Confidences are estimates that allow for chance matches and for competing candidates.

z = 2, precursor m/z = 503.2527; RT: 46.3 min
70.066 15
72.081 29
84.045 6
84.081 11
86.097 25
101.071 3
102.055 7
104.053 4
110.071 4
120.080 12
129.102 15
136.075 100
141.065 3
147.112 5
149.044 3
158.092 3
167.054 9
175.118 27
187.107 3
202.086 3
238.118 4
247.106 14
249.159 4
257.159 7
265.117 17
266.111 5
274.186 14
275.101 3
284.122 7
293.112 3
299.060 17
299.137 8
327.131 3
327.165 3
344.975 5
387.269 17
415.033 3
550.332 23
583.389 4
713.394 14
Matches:
- EYYYIVR [99%]
Bonds covered: 5 of 6
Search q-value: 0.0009
Protein: Guanylate kinase (gmk, A0A0K2GC13)
Protein positions: 181-187
Neutral mass: 1004.491 Da
What each peak is:
Y immonium: 136.075
V immonium: 72.081
y1: 175.118
L/I immonium: 86.097
y4: 550.332
a2: 265.117
y3: 387.269
y5: 713.394
y2: 274.186
internal YY-CO: 299.137
a1: 102.055
y2-NH3: 257.159
E-H2O immonium: 84.045
y1-NH3: 158.092
b2-H2O: 275.101
internal YY: 327.131
b2: 293.112

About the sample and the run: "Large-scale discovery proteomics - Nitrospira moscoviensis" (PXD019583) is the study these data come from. The sample is from Nitrospira moscoviensis. Recorded for this sample: run type: fraction series; strain: M-1; genome: NZ_CP011801.1; material: cells; medium: NOB mineral salts medium with nitrite; setting: membrane bioreactor, steady state; extract: soluble protein fraction, high pH reversed-phase fractionated; fraction: high pH fraction 3. Proteolysis was carried out with trypsin. The mass spectrometer used for acquisition was Q Exactive.